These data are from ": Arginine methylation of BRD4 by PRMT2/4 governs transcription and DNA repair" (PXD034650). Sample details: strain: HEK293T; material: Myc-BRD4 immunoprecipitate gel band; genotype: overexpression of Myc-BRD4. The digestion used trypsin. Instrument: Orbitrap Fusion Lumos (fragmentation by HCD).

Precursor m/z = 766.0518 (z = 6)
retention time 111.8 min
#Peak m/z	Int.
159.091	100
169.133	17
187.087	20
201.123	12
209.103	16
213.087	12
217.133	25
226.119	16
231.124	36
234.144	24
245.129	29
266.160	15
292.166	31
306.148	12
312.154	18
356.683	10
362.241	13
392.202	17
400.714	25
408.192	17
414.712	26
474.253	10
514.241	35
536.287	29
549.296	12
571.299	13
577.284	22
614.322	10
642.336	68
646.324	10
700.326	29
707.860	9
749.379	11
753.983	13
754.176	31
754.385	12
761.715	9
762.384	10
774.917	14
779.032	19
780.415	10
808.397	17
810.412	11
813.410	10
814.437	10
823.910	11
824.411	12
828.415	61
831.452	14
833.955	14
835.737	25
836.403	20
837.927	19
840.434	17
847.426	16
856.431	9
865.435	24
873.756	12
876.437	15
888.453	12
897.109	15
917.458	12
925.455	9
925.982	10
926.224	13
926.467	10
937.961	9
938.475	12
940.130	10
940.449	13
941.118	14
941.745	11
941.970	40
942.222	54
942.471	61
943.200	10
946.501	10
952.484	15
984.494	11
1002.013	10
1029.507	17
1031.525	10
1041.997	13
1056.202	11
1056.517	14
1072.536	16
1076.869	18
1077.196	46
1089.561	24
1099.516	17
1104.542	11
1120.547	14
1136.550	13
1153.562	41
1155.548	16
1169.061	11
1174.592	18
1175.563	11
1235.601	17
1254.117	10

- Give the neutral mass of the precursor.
  Taking the proton mass 1.00728 off the m/z and then multiplying by 6 gives 4590.267 Da.

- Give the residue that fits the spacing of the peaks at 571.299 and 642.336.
  The gap comes to 71.037. The residue that fits is alanine (A), residue mass 71.037.

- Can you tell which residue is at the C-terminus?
  Lysine, symbol K.

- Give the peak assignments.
  234.144: y2 +SK
362.241: y3 +K
1056.517: y9
1153.562: y10 +P
577.284: y10^2
1041.997: y17^2
1099.516: y18^2 +D
779.032: y19^3 +H
835.737: y21^3 +GL
897.109: y23^3 +AL
940.130: y24^3 +E
1076.869: y28^3
266.160: b2 +KH
571.299: b5 +AAY
642.336: b6 +A
828.415: b7 +W
414.712: b7^2
1072.536: b9 +PF
1235.601: b10 +Y
780.415: b13^2 +KPV
837.927: b14^2 +D
1089.561: y10-64
814.437: y14-17^2
810.412: b7-18
312.154: int. PVD
408.192: int. PFY
536.287: int. PFYK
159.091: imm. W
1077.196: y28^3+i

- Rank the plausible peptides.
  KHAAYAWPFYKPVDVEALGLHDYC(cam)DIIKHPMDM(ox)STIKSK (0.85); KHAAYAWPFYKPVDVEALGLHDYC(cam)DIIKHPM(ox)DMSTIKSK (0.15)
Too few site-determining ions to place the modification firmly.

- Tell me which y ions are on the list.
  y2, y3, y9, y10, y17, y18, y19, y21, y23, y24 and y28.